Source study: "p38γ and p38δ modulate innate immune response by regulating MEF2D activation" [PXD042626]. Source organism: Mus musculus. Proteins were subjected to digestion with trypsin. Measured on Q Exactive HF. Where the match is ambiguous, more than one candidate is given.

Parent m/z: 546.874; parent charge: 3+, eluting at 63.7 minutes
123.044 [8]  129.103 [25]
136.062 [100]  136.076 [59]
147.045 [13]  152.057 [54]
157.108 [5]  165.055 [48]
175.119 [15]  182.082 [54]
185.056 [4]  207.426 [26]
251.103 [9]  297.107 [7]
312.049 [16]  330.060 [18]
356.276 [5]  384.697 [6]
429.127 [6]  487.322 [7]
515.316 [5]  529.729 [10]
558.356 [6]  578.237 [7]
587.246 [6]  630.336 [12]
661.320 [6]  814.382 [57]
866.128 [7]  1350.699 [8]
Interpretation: RKVMDS[Phospho]DEDDADY (prob. 0.99)
Elemental formula: C62H96N17O31PS; Intensity explained: 35%; Cleavages seen: 4 of 12; Species: Mus musculus
Peak identities:
136.08  immonium Y
814.38  b7-H3PO4
182.08  y1
630.34  b5
529.73  b9-H3PO4++
297.11  y2
587.25  b10-H3PO4++
515.32  b4
356.28  a3